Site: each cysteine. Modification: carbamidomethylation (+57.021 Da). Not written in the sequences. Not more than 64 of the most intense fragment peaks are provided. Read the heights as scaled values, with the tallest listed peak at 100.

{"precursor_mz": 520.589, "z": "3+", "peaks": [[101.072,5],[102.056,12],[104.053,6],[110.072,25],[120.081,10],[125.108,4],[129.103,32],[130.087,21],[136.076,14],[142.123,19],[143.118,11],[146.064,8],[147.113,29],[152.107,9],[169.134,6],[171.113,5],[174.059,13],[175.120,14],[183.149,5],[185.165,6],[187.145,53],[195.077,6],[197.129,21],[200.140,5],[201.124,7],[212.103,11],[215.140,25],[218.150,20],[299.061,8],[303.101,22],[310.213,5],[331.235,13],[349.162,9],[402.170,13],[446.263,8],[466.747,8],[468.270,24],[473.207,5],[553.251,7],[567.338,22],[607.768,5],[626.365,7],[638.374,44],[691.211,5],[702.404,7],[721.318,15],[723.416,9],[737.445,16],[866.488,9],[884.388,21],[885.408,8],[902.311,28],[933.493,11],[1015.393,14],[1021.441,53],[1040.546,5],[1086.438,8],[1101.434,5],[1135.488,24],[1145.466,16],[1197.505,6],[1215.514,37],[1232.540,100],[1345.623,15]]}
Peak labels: 110.072: immonium H, 129.103: y1-H2O, 130.087: y1-NH3, 136.076: immonium Y, 147.113: y1, 187.145: a2, 197.129: b2-H2O, 200.140: y2-H2O, 201.124: y2-NH3, 212.103: internal PN, 215.140: b2, 218.150: y2, 310.213: b3-H2O, 331.235: y3, 349.162: internal PNH, 446.263: y4, 607.768: y10-H2O²⁺, 721.318: y6, 884.388: y7, 1021.441: y8, 1135.488: y9, 1215.514: y10-NH3, 1232.540: y10, 1345.623: y11
Rank 1: LTIPNHYCDDLAK (almost certain)
Mods: only the fixed ones
Calculated mass: 1558.7450 Da
Intensity explained: 56%
Backbone bonds with an ion: 10 of 12
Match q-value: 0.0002
Species: Trypanosoma brucei

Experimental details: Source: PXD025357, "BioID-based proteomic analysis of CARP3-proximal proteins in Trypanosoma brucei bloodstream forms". Biological source: Trypanosoma brucei. Conditions of this sample: material: cells; time: bloodstream form. The protease here was trypsin. These spectra were measured on Q Exactive. Processing: isotope clusters collapsed and converted to charge 1; other peaks left as measured.